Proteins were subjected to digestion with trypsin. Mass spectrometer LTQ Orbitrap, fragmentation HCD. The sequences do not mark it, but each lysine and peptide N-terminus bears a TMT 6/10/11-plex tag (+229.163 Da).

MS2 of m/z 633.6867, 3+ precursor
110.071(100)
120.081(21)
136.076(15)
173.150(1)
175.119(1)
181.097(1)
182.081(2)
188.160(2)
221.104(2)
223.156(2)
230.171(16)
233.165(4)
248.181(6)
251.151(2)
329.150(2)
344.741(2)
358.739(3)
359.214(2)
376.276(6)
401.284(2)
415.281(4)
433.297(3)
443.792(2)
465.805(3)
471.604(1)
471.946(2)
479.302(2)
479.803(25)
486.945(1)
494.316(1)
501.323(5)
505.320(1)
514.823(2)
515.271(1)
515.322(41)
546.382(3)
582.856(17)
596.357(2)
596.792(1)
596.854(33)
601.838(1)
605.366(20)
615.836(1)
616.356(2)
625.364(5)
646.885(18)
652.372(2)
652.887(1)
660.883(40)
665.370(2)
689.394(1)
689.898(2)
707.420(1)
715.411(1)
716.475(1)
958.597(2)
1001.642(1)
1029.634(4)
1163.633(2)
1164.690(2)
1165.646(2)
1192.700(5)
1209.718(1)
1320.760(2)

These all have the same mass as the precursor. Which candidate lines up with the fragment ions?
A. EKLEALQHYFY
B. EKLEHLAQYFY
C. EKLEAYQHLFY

C, namely EKLEAYQHLFY. Matched ions (b and y): 10 for A, 8 for B and 14 for C.

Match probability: 0.99
Labelled peaks: 110.071 -> H immonium | 120.081 -> F immonium | 136.076 -> Y immonium | 182.081 -> y1 | 223.156 -> internal HL-CO | 230.171 -> intact tag | 251.151 -> internal HL | 329.150 -> y2 | 358.739 -> b2^2+ | 359.214 -> b1 | 415.281 -> b3^2+ | 479.803 -> b4^2+ | 515.322 -> b5^2+ | 596.854 -> b6^2+ | 652.372 -> b7-NH3^2+ | 660.883 -> b7^2+ | 716.475 -> b2 | 958.597 -> b4 | 1001.642 -> a5 | 1029.634 -> b5 | 1192.700 -> b6 | 1320.760 -> b7